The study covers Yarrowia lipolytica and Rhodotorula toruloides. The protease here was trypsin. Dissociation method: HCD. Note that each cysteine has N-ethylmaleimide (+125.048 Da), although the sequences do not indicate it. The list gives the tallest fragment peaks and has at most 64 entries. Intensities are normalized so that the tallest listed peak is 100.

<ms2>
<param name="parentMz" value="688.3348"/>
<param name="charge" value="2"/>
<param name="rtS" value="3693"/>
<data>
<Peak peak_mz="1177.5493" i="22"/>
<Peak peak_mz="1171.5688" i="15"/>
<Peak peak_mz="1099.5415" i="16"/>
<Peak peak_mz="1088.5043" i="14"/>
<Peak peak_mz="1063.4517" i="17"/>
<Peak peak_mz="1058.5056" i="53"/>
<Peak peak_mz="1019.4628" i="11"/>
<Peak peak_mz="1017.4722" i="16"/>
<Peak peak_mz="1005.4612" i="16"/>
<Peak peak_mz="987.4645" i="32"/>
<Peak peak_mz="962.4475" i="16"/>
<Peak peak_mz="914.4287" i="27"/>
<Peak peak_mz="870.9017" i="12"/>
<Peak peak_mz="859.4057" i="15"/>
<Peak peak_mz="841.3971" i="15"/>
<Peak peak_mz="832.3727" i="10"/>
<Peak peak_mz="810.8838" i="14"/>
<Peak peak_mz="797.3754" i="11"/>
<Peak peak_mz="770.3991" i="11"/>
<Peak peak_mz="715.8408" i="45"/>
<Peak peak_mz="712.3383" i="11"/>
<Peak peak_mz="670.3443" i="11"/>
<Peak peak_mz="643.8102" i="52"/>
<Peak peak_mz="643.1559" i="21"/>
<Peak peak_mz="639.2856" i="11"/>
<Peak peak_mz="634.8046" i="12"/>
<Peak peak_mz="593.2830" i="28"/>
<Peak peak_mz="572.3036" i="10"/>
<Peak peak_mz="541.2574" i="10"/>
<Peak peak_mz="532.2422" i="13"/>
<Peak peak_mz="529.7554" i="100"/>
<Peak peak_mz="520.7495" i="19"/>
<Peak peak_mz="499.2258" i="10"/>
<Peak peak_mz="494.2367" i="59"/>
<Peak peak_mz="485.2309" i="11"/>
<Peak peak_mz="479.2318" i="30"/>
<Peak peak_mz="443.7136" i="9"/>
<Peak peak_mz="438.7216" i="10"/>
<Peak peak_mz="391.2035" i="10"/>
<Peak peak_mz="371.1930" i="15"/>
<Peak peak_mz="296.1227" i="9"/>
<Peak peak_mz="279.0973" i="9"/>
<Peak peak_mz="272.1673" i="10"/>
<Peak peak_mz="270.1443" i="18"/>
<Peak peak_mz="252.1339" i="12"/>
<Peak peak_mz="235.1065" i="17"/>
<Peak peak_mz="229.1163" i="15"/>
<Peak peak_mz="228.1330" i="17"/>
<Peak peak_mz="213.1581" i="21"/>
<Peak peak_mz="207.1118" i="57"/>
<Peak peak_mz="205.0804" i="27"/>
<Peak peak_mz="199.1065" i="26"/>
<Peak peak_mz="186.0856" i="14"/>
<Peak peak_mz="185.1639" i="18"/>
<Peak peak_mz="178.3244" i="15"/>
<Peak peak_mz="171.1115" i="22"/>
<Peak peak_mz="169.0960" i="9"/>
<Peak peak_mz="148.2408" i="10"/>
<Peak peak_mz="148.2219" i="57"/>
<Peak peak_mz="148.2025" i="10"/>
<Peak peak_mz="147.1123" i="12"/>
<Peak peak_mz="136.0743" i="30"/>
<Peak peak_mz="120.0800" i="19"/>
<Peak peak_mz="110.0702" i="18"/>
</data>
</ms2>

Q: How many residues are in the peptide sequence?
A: Residues: 13.

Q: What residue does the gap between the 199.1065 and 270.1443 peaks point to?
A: Peak-to-peak difference 71.0378; matches alanine (A), residue mass 71.0371.

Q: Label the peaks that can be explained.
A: 110.0702 immonium H; 120.0800 immonium F; 169.0960 int. PA; 171.1115 a2; 199.1065 b2; 205.0804 y2; 229.1163 int. LD; 252.1339 b3-H2O; 270.1443 b3; 371.1930 b4; 485.2309 b9-H2O++; 494.2367 b9++; 520.7495 b10-H2O++; 529.7554 b10++; 634.8046 b12-H2O++; 643.8102 b12++; 712.3383 b7; 841.3971 b8-H2O; 859.4057 b8; 987.4645 b9; 1005.4612 y9; 1058.5056 b10; 1088.5043 y10-H2O; 1171.5688 b11; 1177.5493 y11

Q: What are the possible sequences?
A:
* TPATFGHFQALDA - high, 99%

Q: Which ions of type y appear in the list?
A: y2, y9 and y11.

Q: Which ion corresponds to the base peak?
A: The peak at m/z 529.7554 belongs to b10++, i.e. the first 10 residues (TPATFGHFQA), charge 2+.

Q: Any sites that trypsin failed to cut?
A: No, none.